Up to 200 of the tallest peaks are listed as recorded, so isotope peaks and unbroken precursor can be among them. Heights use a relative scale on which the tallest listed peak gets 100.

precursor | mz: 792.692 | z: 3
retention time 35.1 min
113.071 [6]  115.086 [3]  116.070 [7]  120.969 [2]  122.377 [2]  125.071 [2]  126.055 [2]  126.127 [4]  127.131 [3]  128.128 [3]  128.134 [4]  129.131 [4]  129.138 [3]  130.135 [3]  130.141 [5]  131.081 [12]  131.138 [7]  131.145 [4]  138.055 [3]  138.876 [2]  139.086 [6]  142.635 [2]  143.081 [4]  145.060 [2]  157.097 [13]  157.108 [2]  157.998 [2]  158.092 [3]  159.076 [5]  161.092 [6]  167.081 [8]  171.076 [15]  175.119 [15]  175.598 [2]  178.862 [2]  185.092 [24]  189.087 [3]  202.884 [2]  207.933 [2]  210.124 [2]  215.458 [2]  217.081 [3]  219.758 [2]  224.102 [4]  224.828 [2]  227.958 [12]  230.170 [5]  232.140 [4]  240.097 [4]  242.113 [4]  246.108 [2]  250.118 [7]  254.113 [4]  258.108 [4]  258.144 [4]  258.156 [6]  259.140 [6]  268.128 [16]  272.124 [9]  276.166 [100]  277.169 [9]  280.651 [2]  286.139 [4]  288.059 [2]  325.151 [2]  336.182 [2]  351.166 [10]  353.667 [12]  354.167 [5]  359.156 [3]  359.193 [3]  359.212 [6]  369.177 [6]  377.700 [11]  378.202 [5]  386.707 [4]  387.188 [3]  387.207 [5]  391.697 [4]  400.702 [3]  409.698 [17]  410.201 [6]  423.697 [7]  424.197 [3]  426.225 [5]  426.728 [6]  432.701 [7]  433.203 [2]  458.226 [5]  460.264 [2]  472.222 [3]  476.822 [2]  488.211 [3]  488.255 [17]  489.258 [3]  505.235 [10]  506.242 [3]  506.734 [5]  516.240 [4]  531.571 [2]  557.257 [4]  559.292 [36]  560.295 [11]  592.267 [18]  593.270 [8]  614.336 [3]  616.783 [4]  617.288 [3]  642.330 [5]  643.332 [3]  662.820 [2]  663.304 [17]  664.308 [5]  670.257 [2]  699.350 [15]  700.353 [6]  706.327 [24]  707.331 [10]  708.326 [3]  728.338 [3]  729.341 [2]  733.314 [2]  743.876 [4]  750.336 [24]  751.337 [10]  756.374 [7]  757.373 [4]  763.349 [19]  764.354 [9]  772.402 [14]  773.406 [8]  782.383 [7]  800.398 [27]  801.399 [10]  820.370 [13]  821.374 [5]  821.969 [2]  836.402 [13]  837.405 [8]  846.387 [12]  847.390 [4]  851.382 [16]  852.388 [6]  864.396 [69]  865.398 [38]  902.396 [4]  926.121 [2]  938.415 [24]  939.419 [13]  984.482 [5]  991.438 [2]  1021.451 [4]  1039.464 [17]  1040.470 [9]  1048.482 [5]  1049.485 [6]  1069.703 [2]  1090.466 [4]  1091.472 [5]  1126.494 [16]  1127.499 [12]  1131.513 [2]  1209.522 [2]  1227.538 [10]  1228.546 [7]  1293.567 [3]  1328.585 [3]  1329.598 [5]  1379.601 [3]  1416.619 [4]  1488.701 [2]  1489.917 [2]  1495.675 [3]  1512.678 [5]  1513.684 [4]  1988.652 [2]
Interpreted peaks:
y1 +R: 175.119
y2 +T: 276.166
y5 +GGD: 505.235
y6 +S: 592.267
y7 +A: 663.304
y8 +S: 750.336
y9 +T: 851.382
y10 +S: 938.415
y11 +T: 1039.464
y12 +S: 1126.494
y13 +T: 1227.538
y14 +T: 1328.585
y16 +PS: 1512.678
b1 +[TMT6plex]-E: 359.212
b2 +E: 488.255
b3 +A: 559.292
b4 +M[Oxidation]: 706.327
b5 +G: 763.349
b6 +T: 864.396
b8 +PS: 1048.482
y1-H2O: 157.108
y1-NH3: 158.092
y2-H2O: 258.156
y2-NH3: 259.140
y5-NH3: 488.211
y8-NH3: 733.314
y11-H2O: 1021.451
y13-H2O: 1209.522
b4-CH4SO: 642.330
b5-CH4SO: 699.350
b6-CH4SO: 800.398
b6-H2O: 846.387
b8-CH4SO: 984.482
b9-H2O: 1131.513
a2: 460.264
a6: 836.402
internal GT-CO: 131.081
internal SG: 145.060
internal PS-CO: 157.097
internal GT: 159.076
internal ST-CO: 161.092
internal PS-H2O: 167.081
internal ST-H2O: 171.076
internal PS: 185.092
internal ST: 189.087
internal DT: 217.081
internal SAS: 246.108
internal TPS-H2O: 268.128
internal TPS: 286.139
internal TPST: 387.188
intact tag: 230.170
reporter: 126.127
reporter: 127.131
reporter: 128.128
reporter: 128.134
reporter: 129.131
reporter: 129.138
reporter: 130.135
reporter: 130.141
reporter: 131.138
reporter: 131.145
y2 M+1: 277.169
b2 M+1: 489.258
y5 M+1: 506.242
b3 M+1: 560.295
y6 M+1: 593.270
b4-CH4SO M+1: 643.332
y7 M+1: 664.308
b5-CH4SO M+1: 700.353
b4 M+1: 707.331
y8 M+1: 751.337
b5 M+1: 764.354
b6-CH4SO M+1: 801.399
a6 M+1: 837.405
b6-H2O M+1: 847.390
y9 M+1: 852.388
b6 M+1: 865.398
y10 M+1: 939.419
y11 M+1: 1040.470
b8 M+1: 1049.485
y12 M+1: 1127.499
y13 M+1: 1228.546
y16 M+1: 1513.684
Possible identities:
* [TMT6plex]-EEAM[Oxidation]GTPSTTSTSTSASGGDTR (confidence 0.99)
Modified residues: a TMT 6/10/11-plex tag on the N-terminus and oxidation on M4
Molecular formula: C89[13C]4H155N26[15N]O43S
Share of listed intensity explained: 69%
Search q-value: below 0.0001
Source protein: UBX domain-containing protein 6 (amls, Q7K0S5)
Residues: 105-126
Protein's organism: Drosophila melanogaster
Precursor neutral mass: 2375.054 Da

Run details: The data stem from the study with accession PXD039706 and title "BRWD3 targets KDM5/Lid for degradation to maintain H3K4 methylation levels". The sample under study is from Drosophila melanogaster. The study asks how the Cul4-DDB1 substrate receptor BRWD3 controls H3K4 methylation in Drosophila. Anti-HA immunoprecipitates from embryos expressing BRWD3-HA and from Oregon-R control embryos (three biological replicates each) were TMT-labelled, pooled and analysed together to find BRWD3 interactors. Sample conditions: material: embryos; time: 18-24 h after egg laying; extract: anti-HA immunoprecipitation; mixed conditions: BRWD3-HA IP and Oregon-R control IP, 3 replicates each. Peptides were produced with trypsin as the protease. How were the spectra acquired? On Orbitrap Fusion, using HCD.